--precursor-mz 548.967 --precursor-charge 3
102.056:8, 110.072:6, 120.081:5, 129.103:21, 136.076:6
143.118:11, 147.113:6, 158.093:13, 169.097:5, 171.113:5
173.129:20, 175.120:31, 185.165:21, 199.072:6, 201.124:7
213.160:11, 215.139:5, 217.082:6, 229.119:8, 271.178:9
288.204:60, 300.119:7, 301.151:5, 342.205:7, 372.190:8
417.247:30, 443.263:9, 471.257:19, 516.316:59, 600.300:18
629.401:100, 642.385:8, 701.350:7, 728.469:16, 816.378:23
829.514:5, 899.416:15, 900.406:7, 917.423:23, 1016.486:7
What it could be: {"KGDAVETDTVLVEIR": "secure"}
PTMs: none | Theoretical neutral mass: 1643.8730 Da | Intensity explained: 90% | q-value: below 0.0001 | Protein: Biotin/lipoyl-binding protein (gcdC, A0A0B7GRN3) | Protein positions: 120-134 | Order taken from the database: K1-D3
Peaks accounted for: y1 = 175.120 | y2 = 288.204 | y3 = 417.247 | y4 = 516.316 | y5 = 629.401 | y6 = 728.469 | y7 = 829.514 | b3 = 301.151 | b4 = 372.190 | b5 = 471.257 | b6 = 600.300 | b7 = 701.350 | b8 = 816.378 | b9 = 917.423 | b10 = 1016.486 | y1-17 = 158.093 | y2-17 = 271.178 | b2-17 = 169.097 | b9-18 = 899.416 | b9-17 = 900.406 | a5 = 443.263 | internal-AV-28 = 143.118 | internal-AV = 171.113 | internal-TV-28 = 173.129 | internal-VL-28 = 185.165 | internal-TD-18 = 199.072 | internal-TV = 201.124 | internal-VL = 213.160 | internal-TD = 217.082 | internal-VE = 229.119 | internal-LVE = 342.205 | E immonium = 102.056

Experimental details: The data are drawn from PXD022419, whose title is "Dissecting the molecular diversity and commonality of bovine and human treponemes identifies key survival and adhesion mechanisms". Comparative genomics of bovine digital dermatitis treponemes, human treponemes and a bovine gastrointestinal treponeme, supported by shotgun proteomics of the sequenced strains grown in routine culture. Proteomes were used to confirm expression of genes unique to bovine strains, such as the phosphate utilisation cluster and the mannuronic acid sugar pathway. Recorded for this sample: material: cell pellet. Digest: trypsin. Tandem mass spectra were obtained on Q Exactive.